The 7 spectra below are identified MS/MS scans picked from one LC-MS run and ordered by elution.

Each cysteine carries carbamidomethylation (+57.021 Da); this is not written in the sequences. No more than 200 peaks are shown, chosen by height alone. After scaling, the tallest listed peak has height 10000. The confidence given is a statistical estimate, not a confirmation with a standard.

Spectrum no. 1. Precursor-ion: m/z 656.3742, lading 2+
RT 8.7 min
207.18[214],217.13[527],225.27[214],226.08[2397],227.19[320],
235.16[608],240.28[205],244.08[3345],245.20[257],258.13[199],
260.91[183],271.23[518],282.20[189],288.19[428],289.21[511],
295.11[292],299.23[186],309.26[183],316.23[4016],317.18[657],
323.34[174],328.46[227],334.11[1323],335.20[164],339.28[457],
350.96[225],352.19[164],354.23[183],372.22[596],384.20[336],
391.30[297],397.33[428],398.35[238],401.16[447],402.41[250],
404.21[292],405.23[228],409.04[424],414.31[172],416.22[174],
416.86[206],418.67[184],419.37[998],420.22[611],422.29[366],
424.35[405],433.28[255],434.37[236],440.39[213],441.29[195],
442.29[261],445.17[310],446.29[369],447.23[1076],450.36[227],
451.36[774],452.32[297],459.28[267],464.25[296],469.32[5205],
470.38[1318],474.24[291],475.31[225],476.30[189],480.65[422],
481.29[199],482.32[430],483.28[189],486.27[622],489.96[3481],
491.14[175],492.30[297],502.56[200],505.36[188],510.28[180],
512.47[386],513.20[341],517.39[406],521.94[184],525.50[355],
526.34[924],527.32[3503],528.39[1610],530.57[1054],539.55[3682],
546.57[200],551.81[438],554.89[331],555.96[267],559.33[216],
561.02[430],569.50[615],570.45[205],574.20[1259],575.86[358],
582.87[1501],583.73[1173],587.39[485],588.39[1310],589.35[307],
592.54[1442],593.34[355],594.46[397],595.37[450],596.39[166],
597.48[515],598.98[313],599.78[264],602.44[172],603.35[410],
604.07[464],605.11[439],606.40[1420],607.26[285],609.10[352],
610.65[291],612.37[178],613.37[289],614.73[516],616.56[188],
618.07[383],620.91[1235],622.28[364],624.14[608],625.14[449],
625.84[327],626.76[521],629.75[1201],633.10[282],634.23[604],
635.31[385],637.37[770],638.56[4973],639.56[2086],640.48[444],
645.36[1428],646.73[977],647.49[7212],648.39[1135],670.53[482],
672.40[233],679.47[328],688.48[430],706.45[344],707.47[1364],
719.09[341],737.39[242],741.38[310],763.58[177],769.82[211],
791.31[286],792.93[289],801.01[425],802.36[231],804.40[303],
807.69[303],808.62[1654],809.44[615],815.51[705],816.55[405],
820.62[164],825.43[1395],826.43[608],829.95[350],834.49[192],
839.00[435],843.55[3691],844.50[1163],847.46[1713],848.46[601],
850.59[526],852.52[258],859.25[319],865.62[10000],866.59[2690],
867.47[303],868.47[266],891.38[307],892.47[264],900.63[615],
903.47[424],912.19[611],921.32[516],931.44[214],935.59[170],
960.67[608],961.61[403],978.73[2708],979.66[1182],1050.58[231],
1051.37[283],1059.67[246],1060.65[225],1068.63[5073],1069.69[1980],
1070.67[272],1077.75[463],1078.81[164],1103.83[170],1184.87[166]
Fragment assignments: 244.08 is y2 +PK; 372.22 is y3 +K; 469.32 is y4 +P; 606.40 is y5 +H; 707.47 is y6 +T; 808.62 is y7 +T; 865.62 is y8 +G; 978.73 is y9 +L; 489.96 is y9^2+; 1077.75 is y10 +V; 539.55 is y10^2+; 582.87 is y11^2+ +S; 235.16 is b2 +FS; 334.11 is b3 +V; 447.23 is b4 +L; 706.45 is b7 +GTT; 843.55 is b8 +H; 1068.63 is b10 +PK; 226.08 is y2-18; 588.39 is y5-18; 847.46 is y8-18; 530.57 is y10-18^2+; 217.13 is b2-18; 316.23 is b3-18; 486.27 is b5-18; 587.39 is b6-18; 825.43 is b8-18; 1050.58 is b10-18; 207.18 is a2; 419.37 is a4; 647.49 is parent-18^2+; 470.38 is y4 iso1; 607.26 is y5 iso1; 809.44 is y7 iso1; 826.43 is b8-18 iso1; 844.50 is b8 iso1; 866.59 is y8 iso1; 979.66 is y9 iso1; 1069.69 is b10 iso1; 1078.81 is y10 iso1
Top hit: FSVLGTTHPKPK - very strong

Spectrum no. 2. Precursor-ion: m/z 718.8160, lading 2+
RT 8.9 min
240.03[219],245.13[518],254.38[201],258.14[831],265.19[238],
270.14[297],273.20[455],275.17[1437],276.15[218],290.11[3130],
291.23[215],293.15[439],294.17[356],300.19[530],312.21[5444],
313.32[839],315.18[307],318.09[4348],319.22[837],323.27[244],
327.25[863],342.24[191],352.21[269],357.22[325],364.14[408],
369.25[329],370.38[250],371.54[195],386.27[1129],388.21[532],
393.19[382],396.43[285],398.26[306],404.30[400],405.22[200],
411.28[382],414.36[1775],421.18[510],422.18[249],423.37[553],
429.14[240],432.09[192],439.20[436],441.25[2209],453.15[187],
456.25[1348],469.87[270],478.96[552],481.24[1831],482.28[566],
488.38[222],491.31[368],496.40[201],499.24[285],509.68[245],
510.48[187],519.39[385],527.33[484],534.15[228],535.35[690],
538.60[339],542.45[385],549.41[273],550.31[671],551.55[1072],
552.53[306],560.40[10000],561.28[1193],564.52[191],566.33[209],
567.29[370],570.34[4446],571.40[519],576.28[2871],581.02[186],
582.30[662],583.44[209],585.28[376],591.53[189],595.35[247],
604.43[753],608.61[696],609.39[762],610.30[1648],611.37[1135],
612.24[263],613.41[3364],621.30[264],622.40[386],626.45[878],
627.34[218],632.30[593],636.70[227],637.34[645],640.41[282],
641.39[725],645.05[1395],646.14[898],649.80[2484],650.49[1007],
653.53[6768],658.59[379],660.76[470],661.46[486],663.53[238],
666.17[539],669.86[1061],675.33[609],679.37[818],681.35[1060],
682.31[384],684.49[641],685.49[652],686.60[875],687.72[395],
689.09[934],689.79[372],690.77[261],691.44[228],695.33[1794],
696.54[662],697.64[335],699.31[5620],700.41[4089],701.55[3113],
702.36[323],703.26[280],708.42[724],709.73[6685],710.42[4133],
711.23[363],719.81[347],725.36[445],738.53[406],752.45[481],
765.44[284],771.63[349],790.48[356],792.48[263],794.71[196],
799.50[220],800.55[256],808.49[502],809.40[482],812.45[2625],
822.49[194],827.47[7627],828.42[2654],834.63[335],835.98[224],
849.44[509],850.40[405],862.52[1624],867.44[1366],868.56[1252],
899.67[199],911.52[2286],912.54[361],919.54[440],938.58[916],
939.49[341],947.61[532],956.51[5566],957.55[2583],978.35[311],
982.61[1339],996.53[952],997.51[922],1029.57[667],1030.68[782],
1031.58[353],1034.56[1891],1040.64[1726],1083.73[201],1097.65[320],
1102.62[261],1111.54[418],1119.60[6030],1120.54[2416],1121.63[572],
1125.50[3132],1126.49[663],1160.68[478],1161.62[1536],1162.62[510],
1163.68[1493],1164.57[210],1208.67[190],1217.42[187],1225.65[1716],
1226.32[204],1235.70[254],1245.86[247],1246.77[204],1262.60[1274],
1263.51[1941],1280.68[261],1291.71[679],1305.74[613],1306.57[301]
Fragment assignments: 312.21 is y2 +HR; 441.25 is y3 +E; 570.34 is y4 +E; 699.31 is y5 +E; 827.47 is y6 +K; 414.36 is y6^2+; 956.51 is y7 +E; 1119.60 is y8 +Y; 560.40 is y8^2+; 653.53 is y9^2+ +W; 318.09 is b2 +MW; 481.24 is b3 +Y; 610.30 is b4 +E; 867.44 is b6 +KE; 996.53 is b7 +E; 1125.50 is b8 +E; 1262.60 is b9 +H; 681.35 is y5-18; 300.19 is b2-18; 849.44 is b6-18; 290.11 is a2; 582.30 is a4; 709.73 is parent-18^2+; 482.28 is b3 iso1; 571.40 is y4 iso1; 828.42 is y6 iso1; 957.55 is y7 iso1; 1120.54 is y8 iso1; 1126.49 is b8 iso1
Top hit: MWYEKEEEHR - very strong

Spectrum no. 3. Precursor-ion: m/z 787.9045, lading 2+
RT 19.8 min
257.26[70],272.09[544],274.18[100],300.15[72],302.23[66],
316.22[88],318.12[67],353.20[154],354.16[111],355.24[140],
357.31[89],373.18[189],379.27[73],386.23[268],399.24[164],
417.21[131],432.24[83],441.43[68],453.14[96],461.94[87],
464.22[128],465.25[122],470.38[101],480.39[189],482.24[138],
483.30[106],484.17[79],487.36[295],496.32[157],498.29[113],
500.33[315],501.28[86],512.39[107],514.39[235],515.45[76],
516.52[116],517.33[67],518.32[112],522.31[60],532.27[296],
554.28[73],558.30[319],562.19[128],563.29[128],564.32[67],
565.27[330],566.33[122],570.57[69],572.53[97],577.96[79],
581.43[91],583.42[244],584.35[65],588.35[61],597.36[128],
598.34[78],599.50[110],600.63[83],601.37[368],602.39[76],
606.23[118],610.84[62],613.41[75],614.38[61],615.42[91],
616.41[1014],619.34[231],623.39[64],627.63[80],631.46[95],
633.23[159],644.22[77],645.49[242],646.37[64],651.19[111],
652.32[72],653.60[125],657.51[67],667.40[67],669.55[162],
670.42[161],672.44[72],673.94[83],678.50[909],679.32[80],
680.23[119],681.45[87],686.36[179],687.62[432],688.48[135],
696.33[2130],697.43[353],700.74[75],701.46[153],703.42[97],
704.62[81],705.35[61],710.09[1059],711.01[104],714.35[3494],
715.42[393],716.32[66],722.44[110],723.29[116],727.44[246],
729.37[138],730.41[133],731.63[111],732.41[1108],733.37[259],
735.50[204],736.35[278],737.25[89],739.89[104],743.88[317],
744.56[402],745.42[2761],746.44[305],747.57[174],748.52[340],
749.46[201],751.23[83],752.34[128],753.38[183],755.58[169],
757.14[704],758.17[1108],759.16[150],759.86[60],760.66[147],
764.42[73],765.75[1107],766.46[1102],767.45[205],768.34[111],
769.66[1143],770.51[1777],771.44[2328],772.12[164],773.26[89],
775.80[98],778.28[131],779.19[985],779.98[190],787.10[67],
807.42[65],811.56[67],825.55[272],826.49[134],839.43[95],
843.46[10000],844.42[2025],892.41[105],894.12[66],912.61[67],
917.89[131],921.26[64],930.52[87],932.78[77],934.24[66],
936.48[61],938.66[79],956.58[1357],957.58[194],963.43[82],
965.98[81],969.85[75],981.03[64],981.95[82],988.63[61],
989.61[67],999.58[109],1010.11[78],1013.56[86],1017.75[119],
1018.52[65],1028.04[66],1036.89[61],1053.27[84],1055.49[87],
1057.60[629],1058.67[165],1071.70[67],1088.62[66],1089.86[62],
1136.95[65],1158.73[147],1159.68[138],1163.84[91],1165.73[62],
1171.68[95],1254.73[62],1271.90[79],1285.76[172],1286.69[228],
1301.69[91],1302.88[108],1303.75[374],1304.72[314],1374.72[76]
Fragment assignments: 272.09 is y2 +PR; 386.23 is y3 +N; 487.36 is y4 +T; 558.30 is y5 +A; 645.49 is y6 +S; 843.46 is y8 +PT; 956.58 is y9 +L; 1057.60 is y10 +T; 619.34 is b6; 732.41 is b7 +L; 1303.75 is b13; 825.55 is y8-18; 500.33 is b5-18; 601.37 is b6-18; 714.35 is b7-18; 1286.69 is b13-17; 779.19 is parent-18^2+; 501.28 is b5-18 iso1; 602.39 is b6-18 iso1; 646.37 is y6 iso1; 733.37 is b7 iso1; 826.49 is y8-18 iso1; 844.42 is y8 iso1; 957.58 is y9 iso1; 1058.67 is y10 iso1; 1304.72 is b13 iso1
Top hit: TVTDTTLPTSATNPR - very strong

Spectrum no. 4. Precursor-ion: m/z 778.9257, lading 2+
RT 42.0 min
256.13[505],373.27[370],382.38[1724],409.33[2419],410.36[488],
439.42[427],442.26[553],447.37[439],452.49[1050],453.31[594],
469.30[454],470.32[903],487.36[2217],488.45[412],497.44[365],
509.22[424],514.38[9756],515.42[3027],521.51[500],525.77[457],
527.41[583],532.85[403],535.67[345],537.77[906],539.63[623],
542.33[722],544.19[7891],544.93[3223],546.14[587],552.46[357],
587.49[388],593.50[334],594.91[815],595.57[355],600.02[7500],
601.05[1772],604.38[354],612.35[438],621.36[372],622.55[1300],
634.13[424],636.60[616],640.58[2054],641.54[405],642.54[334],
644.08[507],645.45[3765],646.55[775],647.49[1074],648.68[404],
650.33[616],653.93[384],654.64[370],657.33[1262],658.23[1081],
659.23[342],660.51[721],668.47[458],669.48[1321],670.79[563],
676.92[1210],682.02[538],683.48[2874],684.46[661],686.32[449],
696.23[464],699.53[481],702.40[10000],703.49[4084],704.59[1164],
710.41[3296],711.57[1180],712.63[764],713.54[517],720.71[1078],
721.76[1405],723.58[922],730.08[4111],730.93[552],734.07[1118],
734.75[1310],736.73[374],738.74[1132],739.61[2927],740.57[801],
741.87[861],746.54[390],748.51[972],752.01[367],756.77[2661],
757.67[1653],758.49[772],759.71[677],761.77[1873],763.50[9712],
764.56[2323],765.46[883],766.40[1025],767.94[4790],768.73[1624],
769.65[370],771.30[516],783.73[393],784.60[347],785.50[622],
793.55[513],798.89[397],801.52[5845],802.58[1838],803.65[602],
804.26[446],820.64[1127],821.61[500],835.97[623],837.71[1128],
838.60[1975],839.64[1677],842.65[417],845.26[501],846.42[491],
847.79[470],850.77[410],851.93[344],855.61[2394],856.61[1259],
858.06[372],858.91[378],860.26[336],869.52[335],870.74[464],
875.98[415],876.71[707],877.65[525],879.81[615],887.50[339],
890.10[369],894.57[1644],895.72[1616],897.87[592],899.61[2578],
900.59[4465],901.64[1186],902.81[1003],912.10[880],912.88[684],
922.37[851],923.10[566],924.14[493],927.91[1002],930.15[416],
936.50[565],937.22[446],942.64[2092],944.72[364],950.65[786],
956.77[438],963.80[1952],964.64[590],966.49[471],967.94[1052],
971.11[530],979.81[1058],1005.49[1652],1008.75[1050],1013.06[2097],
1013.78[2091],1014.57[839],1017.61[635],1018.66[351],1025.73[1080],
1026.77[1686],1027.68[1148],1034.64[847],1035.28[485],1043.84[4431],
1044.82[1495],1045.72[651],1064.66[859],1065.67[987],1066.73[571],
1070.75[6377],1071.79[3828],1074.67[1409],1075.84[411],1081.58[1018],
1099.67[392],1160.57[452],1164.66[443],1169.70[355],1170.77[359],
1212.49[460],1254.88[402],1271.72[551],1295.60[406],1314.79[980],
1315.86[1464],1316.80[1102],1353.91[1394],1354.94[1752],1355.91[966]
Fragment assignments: 514.38 is y5; 645.45 is y6 +M; 702.40 is y7 +G; 801.52 is y8 +V; 900.59 is y9 +V; 1013.78 is y10 +L; 1070.75 is y11 +G; 1169.70 is y12 +V; 1354.94 is y14 +AN; 487.36 is b5; 657.33 is b7 +GL; 855.61 is b9 +VV; 1353.91 is b14; 256.13 is b3-18; 469.30 is b5-18; 470.32 is b5-17; 838.60 is b9-17; 894.57 is b10-18; 1025.73 is b11-18; 488.45 is b5 iso1; 515.42 is y5 iso1; 646.55 is y6 iso1; 703.49 is y7 iso1; 802.58 is y8 iso1; 856.61 is b9 iso1; 901.64 is y9 iso1; 1071.79 is y11 iso1; 1355.91 is y14 iso1
Top hit: TTANVGLVVGMPNVGK - very strong

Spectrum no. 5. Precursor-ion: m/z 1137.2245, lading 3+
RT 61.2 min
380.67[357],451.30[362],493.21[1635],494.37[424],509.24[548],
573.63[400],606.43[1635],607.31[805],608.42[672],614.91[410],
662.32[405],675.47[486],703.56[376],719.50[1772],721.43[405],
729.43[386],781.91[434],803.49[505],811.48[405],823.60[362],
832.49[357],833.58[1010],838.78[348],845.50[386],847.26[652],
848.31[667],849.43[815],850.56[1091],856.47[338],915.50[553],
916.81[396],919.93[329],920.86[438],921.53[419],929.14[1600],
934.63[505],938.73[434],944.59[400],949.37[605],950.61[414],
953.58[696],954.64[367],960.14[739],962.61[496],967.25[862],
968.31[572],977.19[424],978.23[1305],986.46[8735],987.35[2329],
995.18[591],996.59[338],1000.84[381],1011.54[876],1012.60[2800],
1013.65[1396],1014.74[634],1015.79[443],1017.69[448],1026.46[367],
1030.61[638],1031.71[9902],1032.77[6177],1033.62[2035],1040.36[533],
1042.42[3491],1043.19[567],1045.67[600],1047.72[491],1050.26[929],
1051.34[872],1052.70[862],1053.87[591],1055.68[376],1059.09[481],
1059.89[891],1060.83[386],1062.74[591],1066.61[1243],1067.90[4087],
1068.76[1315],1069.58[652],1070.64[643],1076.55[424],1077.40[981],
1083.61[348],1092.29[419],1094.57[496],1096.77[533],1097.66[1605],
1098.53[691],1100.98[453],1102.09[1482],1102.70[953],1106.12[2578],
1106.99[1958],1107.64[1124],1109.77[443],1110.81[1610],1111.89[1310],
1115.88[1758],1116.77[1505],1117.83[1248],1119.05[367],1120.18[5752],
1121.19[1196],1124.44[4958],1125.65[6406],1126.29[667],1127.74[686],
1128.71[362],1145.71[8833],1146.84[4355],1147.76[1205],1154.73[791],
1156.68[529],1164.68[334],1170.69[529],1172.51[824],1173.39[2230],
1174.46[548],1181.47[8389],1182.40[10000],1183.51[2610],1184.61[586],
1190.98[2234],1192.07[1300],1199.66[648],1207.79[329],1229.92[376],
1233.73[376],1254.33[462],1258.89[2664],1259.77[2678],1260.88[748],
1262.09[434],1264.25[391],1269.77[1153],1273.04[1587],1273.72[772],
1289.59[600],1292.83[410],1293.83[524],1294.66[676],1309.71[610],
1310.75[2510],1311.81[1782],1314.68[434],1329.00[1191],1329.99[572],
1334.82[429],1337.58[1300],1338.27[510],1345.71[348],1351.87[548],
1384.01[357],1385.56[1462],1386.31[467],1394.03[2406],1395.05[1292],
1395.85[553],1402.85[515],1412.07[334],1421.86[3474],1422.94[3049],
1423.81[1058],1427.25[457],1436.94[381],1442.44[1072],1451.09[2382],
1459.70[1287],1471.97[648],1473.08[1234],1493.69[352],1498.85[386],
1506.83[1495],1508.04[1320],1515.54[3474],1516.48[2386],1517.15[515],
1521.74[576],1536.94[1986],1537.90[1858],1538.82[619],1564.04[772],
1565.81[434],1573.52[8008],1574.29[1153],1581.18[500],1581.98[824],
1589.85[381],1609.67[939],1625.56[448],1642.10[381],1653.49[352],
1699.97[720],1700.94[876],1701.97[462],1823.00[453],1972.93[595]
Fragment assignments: 493.21 is y4; 606.43 is y5 +I; 719.50 is y6 +L; 833.58 is y7 +N; 934.63 is y8 +T; 1031.71 is y9 +P; 1145.71 is y10 +N; 1258.89 is y11 +I; 1421.86 is y12 +Y; 1536.94 is y13 +D; 1699.97 is y14 +Y; 850.56 is y14^2+; 1042.42 is y18^2+; 1106.12 is y19^2+ +K; 1273.04 is y22^2+ +YGL; 1515.54 is y27^2+; 1199.66 is b11; 1459.70 is b26^2+; 1127.74 is y10-18; 849.43 is b8-17; 1012.60 is b9-17; 1310.75 is b12-17; 1011.54 is b9-18 or b27^3+; 1394.03 is y24^2+ or b25-18^2+; 494.37 is y4 iso1; 607.31 is y5 iso1; 1013.65 is b9-17 iso1; 1032.77 is y9 iso1; 1146.84 is y10 iso1; 1311.81 is b12-17 iso1; 1422.94 is y12 iso1; 1537.90 is y13 iso1; 1700.94 is y14 iso1
Top hit: QHDSGVNQYGLKPTNAYDYINPTNLINFGR - very strong

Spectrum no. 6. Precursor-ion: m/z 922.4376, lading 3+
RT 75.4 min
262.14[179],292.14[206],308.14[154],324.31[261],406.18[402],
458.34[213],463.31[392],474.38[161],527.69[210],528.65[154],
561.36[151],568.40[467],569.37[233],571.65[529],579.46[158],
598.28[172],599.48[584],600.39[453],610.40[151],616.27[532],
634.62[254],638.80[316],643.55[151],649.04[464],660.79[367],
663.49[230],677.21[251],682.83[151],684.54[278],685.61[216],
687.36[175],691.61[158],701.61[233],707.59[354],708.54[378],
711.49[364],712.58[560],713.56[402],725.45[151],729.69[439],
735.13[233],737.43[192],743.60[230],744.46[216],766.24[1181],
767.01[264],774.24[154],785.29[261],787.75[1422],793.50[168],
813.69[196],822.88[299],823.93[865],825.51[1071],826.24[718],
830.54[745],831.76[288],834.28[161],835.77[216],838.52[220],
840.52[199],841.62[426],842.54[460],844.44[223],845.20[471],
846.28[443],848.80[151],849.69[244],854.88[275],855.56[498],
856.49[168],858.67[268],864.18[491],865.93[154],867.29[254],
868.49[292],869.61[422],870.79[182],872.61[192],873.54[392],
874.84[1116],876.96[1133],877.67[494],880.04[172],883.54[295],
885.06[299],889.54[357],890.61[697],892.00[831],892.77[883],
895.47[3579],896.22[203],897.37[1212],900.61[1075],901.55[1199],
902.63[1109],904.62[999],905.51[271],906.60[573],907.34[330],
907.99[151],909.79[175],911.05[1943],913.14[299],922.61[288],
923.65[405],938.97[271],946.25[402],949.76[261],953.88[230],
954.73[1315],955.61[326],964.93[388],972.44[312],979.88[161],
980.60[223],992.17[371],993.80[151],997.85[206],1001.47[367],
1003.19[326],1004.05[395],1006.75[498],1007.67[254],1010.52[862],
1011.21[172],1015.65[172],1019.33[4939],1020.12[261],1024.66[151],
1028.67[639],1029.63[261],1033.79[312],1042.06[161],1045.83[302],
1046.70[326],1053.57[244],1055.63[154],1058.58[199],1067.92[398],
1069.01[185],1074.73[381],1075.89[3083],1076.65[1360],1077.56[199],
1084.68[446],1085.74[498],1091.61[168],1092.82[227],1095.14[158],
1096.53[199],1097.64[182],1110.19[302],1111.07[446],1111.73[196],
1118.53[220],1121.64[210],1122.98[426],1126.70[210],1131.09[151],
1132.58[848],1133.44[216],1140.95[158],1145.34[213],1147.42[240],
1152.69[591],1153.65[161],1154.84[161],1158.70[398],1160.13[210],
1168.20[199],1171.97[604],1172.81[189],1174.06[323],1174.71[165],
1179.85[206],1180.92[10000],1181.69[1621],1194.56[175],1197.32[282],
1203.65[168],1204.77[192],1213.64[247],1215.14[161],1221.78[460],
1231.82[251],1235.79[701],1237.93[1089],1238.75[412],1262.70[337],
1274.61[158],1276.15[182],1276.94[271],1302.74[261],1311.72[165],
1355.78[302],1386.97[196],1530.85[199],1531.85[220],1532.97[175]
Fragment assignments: 463.31 is y4; 766.24 is y13^2+; 897.37 is y15^2+ +FD; 954.73 is y16^2+ +D; 1019.33 is y17^2+ +E; 1075.89 is y18^2+ +L; 1180.92 is y20^2+ +PL; 787.75 is y20^3+; 1237.93 is y21^2+ +N; 825.51 is y21^3+; 874.84 is y22^3+ +F; 292.14 is b3 +SGF; 406.18 is b4 +N; 616.27 is b6 +PL
Top hit: SGFNPLLEDFDPLHVFVTHHPSEM - very strong

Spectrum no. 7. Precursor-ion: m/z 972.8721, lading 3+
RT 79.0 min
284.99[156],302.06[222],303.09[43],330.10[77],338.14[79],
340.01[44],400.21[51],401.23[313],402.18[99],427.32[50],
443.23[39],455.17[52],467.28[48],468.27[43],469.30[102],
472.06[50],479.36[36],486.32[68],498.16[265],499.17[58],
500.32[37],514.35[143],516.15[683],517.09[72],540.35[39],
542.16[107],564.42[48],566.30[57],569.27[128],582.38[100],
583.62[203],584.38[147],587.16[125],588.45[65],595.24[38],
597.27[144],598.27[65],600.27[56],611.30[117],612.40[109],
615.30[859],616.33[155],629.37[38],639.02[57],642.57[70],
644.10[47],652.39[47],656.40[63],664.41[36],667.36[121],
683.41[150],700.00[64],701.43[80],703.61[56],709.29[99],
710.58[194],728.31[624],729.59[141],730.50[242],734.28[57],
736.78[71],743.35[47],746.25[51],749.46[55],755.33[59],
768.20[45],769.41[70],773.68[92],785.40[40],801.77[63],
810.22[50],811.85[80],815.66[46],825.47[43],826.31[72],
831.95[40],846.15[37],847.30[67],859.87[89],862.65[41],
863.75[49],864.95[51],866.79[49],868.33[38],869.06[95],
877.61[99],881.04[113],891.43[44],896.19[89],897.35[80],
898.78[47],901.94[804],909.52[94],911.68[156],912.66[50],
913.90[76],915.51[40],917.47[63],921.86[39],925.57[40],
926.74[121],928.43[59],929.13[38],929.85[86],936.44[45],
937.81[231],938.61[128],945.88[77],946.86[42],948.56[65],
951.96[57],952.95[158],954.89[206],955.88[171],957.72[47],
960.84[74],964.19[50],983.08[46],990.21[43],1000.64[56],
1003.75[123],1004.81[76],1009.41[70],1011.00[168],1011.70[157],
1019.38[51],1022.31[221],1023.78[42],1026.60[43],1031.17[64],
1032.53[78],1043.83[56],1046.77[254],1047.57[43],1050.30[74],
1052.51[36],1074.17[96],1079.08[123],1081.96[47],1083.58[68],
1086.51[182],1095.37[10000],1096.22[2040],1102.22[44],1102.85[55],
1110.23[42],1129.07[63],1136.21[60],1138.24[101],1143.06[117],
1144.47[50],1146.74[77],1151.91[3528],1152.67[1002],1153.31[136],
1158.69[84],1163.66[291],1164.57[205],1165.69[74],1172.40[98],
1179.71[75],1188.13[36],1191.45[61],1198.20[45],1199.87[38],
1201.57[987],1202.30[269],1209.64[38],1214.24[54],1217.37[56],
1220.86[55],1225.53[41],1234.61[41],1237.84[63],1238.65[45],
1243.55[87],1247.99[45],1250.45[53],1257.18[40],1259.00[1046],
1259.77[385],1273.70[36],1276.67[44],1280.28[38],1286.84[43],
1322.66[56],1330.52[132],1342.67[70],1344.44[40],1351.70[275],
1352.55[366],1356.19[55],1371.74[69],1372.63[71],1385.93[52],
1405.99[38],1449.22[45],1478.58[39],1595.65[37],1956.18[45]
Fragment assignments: 937.81 is y16^2+; 1046.77 is y18^2+ +AF; 1095.37 is y19^2+ +P; 730.50 is y19^3+; 1151.91 is y20^2+ +L; 1201.57 is y21^2+ +V; 1259.00 is y22^2+ +D; 1351.70 is y23^2+ +W; 901.94 is y23^3+; 401.23 is b3 +DVW; 516.15 is b4 +D; 615.30 is b5 +V; 728.31 is b6 +L; 498.16 is b4-18; 402.18 is b3 iso1; 499.17 is b4-18 iso1; 517.09 is b4 iso1; 616.33 is b5 iso1
Top hit: DVWDVLPAFQEAEIHRVPLTQVLLK - strong

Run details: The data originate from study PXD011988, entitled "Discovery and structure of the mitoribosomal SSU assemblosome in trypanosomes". Taxon: Trypanosoma brucei brucei TREU927. Affinity-purified small subunit assembly intermediate of the Trypanosoma brucei mitochondrial ribosome was analysed by LC-MS/MS to inventory mitoribosomal proteins and maturation factors. The inventory supported a cryo-EM structure. No comparison groups are designed. Sample conditions: strain: TREU927; material: affinity-purified mitoribosomal small subunit assembly intermediate. Proteolytic enzyme: trypsin. These spectra were measured on LTQ Orbitrap Elite. Low-resolution MS/MS; allow 0.5 m/z on fragment masses.